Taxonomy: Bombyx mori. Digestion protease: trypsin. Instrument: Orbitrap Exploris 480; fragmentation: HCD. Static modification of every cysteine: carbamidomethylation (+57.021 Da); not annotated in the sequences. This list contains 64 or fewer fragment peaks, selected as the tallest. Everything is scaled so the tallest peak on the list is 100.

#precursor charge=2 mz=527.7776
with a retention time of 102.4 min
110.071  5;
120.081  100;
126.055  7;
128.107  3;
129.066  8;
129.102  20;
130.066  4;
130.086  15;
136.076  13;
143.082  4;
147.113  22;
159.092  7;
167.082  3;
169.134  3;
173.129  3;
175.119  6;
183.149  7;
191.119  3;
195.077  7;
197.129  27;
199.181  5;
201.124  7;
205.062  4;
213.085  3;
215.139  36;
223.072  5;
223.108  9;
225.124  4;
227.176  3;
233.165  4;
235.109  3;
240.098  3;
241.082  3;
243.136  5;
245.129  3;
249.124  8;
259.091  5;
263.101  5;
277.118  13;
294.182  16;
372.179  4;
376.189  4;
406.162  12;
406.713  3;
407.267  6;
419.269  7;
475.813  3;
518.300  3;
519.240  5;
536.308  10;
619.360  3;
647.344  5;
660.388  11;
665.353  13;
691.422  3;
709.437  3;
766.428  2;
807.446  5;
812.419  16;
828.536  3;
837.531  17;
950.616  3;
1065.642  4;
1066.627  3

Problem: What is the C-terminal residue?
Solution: Lysine (K)

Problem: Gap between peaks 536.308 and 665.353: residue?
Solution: They sit 129.045 apart, and that matches glutamate (E) (residue mass 129.043).

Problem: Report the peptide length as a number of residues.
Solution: 8 residues.

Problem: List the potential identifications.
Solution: EIFEELFK
Certainty: very strong
Alternatives: nothing close

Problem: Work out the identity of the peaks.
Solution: F immonium (120.081), a(2) (215.139), y(1) (147.113), y(1)-H2O (129.102), y(2) (294.182), y(6) (812.419), y(1)-NH3 (130.086), FE internal (277.118), y(5) (665.353), FEE internal (406.162), y(4) (536.308), FE-CO internal (249.124), y(3) (407.267), b(2) (243.136), b(4) (519.240), y(5)-H2O (647.344), EE internal (259.091), EEL internal (372.179), b(2)-H2O (225.124), y(4)-H2O (518.300), EE-H2O internal (241.082), y(6)++ (406.713)